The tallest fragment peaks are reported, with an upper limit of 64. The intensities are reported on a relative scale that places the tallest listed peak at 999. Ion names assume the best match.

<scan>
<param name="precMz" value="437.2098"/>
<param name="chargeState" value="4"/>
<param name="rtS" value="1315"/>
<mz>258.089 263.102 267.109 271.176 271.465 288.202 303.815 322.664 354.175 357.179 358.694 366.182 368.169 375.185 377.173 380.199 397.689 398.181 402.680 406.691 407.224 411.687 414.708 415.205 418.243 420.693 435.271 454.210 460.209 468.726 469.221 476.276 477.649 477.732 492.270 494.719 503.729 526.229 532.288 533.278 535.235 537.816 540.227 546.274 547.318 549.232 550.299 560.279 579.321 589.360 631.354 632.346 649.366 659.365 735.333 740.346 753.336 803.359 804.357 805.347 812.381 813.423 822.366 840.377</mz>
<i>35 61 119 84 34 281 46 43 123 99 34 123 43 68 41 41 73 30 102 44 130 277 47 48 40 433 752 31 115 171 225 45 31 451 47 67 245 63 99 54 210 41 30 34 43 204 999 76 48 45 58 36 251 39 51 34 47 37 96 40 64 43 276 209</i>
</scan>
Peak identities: y2+ +LR 288.202 | y3+ +F 435.271 | y4+ +D 550.299 | y5+ +V 649.366 | b2+ +EH 267.109 | b3+ +L 380.199 | b6+ +RGC(cam) 753.336 | b6++ 377.173 | b7+ +S 840.377 | b7++ 420.693 | b8++ +P 469.221 | b9++ +C(cam) 549.232 | y2-NH3+ 271.176 | y3-NH3+ 418.243 | y4-H2O+ 532.288 | y4-NH3+ 533.278 | y5-H2O+ 631.354 | y5-NH3+ 632.346 | b6-H2O+ 735.333 | b6-H2O++ 368.169 | b7-H2O+ 822.366 | b7-H2O++ 411.687 | b8-H2O++ 460.209 | b9-H2O++ 540.227 | a7+ 812.381 | int. PC(cam) 258.089 | int. DF 263.102
Suggested sequence: EHLRGC(cam)SPC(cam)VDFLR [0.99]
Mods: carbamidomethylation on C6 and carbamidomethylation on C9
Error: -2.1 ppm
Intensity explained: 62%
Bonds covered: 9 of 13
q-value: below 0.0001
Measured neutral mass: 1744.810 Da
Order not shown by the fragments: E1-H2, R4-C6, L13-R14

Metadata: Sample from Myxococcus xanthus. Conditions of this sample: material: cells; treatment: biotin 100 µM and cephalexin 35 µg/ml; time: 4 h; medium: 1% CTT liquid medium; extract: streptavidin enrichment of biotinylated proteins, on-bead tryptic digest. Proteins were cut into peptides with trypsin. Tandem mass spectra were obtained on Orbitrap Exploris 480 by means of HCD fragmentation.